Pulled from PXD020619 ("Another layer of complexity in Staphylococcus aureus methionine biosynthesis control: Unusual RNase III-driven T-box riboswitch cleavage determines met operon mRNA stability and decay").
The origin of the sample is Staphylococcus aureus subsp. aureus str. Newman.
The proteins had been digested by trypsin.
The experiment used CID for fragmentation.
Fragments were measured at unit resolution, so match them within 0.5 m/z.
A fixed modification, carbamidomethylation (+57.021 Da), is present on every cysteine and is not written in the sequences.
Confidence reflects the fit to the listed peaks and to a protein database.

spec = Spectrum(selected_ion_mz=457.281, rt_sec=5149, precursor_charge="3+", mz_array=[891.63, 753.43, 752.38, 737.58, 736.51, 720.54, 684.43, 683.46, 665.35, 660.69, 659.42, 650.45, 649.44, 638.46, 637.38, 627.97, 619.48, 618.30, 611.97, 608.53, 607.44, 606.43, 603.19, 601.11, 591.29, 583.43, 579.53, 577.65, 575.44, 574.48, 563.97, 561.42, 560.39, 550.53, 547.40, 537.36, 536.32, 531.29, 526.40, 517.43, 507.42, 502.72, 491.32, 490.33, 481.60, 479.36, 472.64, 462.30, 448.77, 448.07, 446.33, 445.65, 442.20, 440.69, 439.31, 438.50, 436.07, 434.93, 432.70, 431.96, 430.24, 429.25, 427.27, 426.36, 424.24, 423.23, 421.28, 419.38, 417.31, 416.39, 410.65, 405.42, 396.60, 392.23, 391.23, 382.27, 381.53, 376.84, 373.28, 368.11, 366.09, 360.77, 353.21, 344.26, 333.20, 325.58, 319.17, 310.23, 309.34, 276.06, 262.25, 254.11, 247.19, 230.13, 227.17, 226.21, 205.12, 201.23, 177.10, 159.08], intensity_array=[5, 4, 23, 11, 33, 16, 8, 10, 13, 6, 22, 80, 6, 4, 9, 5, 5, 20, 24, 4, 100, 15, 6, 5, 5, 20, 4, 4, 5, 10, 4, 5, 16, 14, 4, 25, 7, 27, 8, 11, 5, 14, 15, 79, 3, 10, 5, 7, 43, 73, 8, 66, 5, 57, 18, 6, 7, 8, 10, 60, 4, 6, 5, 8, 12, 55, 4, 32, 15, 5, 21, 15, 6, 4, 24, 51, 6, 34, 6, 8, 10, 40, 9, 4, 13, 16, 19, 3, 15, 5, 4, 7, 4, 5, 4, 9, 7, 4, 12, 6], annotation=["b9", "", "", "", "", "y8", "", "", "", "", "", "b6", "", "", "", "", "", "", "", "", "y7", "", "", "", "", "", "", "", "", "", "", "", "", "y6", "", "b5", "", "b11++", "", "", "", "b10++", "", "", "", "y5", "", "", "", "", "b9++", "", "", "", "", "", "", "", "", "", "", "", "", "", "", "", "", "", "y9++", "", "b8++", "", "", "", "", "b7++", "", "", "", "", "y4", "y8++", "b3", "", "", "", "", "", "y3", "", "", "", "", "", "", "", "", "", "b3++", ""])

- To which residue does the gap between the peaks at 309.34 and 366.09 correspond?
  The gap equals 56.75 and corresponds to glycine (G), which has a residue mass of 57.02.

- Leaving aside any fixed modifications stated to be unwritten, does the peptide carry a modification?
  Yes, specifically a heavy SILAC label on R1 and a heavy SILAC label on K14.

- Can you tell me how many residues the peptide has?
  Peptide length = 14 residues.

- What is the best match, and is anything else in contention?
  R(+10)ADAILLGAIGGPK(+8)
Probability correct: 99%

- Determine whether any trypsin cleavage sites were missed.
  Zero missed sites.

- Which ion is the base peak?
  Assignment for m/z 607.44: y7, i.e. the last 7 residues (GAIGGPK), charge 1+.

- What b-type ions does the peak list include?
  b3, b5, b6, b7, b8, b9, b10 and b11.